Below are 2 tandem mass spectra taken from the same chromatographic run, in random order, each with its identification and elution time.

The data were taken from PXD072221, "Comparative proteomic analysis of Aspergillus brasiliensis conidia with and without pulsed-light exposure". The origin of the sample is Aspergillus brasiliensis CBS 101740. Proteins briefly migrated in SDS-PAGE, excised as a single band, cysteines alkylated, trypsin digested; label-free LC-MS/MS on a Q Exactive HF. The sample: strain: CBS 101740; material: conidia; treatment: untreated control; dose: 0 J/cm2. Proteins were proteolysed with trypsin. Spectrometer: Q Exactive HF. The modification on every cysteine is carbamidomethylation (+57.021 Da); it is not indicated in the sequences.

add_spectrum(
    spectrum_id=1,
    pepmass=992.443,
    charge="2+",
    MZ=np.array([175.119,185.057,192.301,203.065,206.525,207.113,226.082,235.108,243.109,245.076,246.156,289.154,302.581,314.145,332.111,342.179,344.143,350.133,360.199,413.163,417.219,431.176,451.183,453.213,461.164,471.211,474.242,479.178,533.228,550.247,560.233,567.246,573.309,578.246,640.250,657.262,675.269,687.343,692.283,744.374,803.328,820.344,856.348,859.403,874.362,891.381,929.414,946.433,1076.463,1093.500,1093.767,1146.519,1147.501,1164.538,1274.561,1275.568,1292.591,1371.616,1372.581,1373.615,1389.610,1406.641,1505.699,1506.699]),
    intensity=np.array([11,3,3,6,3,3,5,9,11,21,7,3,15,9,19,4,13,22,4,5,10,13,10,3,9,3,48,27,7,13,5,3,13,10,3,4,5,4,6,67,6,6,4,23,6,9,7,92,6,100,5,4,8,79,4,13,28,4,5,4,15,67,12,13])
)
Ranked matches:
1) FSDEVNQAFSDGNVGGNAR (confidence 99%)
Peak annotations: 175.119: y1, 185.057: internal-SD-H2O, 203.065: internal-SD, 207.113: a2, 235.108: b2, 243.109: internal-NQ, 245.076: internal-DE, 246.156: y2, 314.145: internal-NQA, 332.111: internal-SDE, 342.179: internal-VNQ, 344.143: internal-DEV, 350.133: b3, 360.199: y3, 417.219: y4, 431.176: internal-SDEV, 451.183: a4, 461.164: b4-H2O, 474.242: y5, 479.178: b4, 550.247: a5, 560.233: b5-H2O, 573.309: y6, 578.246: b5, 675.269: b6-NH3, 692.283: b6, 744.374: y8, 803.328: b7-NH3, 820.344: b7, 859.403: y9, 874.362: b8-NH3, 891.381: b8, 929.414: y10-NH3, 946.433: y10, 1076.463: y11-NH3, 1093.500: y11, 1146.519: y12-H2O, 1147.501: y12-NH3, 1164.538: y12, 1275.568: y13-NH3, 1292.591: y13, 1389.610: y14-NH3, 1406.641: y14, 1505.699: y15, 1506.699: y15 M+1
tR = 47.0 min

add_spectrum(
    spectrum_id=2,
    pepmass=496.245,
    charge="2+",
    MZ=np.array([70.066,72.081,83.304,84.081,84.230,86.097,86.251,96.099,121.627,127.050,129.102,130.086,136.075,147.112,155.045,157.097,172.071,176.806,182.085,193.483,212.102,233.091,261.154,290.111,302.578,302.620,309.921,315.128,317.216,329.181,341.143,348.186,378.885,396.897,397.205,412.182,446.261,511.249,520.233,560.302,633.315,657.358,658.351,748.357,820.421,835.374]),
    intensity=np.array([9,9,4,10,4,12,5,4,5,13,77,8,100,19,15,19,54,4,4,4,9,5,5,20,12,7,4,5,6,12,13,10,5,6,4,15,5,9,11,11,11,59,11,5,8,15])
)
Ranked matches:
1) GNYPNEAVK (confidence 99%)
Peak annotations: 70.066: immonium P, 72.081: immonium V, 84.081: immonium K-NH3, 129.102: y1-H2O, 130.086: y1-NH3, 136.075: immonium Y, 147.112: y1, 155.045: b2-NH3, 172.071: b2, 212.102: internal-PN, 315.128: internal-NEA, 317.216: y3, 329.181: y6^2, 341.143: internal-PNE, 412.182: internal-PNEA, 446.261: y4, 511.249: internal-PNEAV, 560.302: y5, 657.358: y6, 820.421: y7
tR = 12.0 min